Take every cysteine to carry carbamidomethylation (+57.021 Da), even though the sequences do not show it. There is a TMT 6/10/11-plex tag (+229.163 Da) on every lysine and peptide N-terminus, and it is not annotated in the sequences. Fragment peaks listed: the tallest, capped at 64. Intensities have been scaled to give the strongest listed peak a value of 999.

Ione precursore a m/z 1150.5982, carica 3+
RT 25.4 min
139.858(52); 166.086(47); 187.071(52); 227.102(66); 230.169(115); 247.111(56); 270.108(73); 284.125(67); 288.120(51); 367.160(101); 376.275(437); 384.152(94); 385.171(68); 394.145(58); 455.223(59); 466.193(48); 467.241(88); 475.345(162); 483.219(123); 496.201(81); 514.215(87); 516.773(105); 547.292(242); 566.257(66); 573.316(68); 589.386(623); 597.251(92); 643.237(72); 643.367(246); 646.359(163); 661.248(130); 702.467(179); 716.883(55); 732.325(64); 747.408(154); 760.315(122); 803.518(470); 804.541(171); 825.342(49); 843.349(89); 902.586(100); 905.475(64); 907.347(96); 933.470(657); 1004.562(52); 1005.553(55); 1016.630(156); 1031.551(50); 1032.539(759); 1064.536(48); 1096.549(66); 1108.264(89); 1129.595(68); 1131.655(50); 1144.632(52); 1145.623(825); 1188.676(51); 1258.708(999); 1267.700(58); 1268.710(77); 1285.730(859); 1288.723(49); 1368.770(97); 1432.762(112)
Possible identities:
1. TTDVTGEVILPEGTEM(ox)VM(ox)PGDNVTINVK (0.99)
Modified residues: oxidation on M16 and oxidation on M18 | Share of listed intensity explained: 82% | Bond coverage: 18 of 27 | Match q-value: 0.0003 | Measured neutral mass: 3448.773 Da | Residues whose order the peaks leave open: T1-D3, G6-E7, P11-V17
Identified fragments:
internal GE	187.071
internal PE	227.102
cleaved tag	230.169
internal M(ox)V	247.111
internal PGD	270.108
internal PEG	284.125
internal TGE	288.120
y(1)	376.275
internal PGDN	384.152
internal PEGT	385.171
internal M(ox)VM(ox)	394.145
y(2)	475.345
internal PGDNV	483.219
internal PEGTE	514.215
b(3)	547.292
y(3)	589.386
y(10)++	643.367
b(4)	646.359
internal PEGTEM(ox)	661.248
y(4)	702.467
y(11)++	716.883
b(5)	747.408
y(5)	803.518
y(6)	902.586
a(7)	905.475
b(7)	933.470
y(7)	1016.630
b(8)	1032.539
y(18)-CH4SO++	1064.536
y(18)++	1096.549
y(8)	1131.655
b(9)	1145.623
y(9)	1188.676
b(10)	1258.708
y(10)-NH3	1268.710
y(10)	1285.730
y(11)-CH4SO	1368.770
y(11)	1432.762

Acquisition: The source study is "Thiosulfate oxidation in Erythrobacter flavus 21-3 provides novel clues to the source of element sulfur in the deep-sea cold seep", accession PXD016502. organism=Qipengyuania flava. The sample: strain: 21-3; genome: CP032228; material: cells; genotype: wild type; medium: 2216E marine broth in artificial seawater. Proteins were proteolysed with trypsin. Fragmentation was carried out by HCD, with Q Exactive Plus as the instrument.